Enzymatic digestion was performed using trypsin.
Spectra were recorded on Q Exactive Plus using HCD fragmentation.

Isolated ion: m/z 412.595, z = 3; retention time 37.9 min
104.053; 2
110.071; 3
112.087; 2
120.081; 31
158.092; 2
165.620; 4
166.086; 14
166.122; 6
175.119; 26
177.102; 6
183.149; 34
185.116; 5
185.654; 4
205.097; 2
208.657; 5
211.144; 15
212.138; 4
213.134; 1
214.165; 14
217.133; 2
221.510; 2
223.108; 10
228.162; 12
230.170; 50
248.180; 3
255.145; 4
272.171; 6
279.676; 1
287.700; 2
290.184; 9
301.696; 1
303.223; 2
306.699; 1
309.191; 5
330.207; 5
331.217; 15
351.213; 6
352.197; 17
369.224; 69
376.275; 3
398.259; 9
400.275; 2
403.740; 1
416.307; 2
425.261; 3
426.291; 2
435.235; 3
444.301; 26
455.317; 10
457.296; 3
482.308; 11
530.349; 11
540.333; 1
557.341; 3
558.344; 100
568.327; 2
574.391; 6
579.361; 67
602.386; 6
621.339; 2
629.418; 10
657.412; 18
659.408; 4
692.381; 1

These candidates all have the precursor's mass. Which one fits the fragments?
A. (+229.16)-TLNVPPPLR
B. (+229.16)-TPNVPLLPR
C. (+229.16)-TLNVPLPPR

C, i.e. (+229.16)-TLNVPLPPR.

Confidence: high, 99%
Peak labels: y1 = 175.119; y2 = 272.171; y3 = 369.224; y3(2+) = 185.116; y4 = 482.308; y5 = 579.361; y5(2+) = 290.184; b1 = 331.217; b2 = 444.301; b3 = 558.344; b4 = 657.412; y1-17 = 158.092; y2-17 = 255.145; y3-18 = 351.213; y3-17 = 352.197; b2-18 = 426.291; b3-18 = 540.333; a1 = 303.223; a2 = 416.307; a3 = 530.349; a4 = 629.418; PL-28 internal = 183.149; PL internal = 211.144; R-17 immonium = 112.087; cleaved tag = 230.170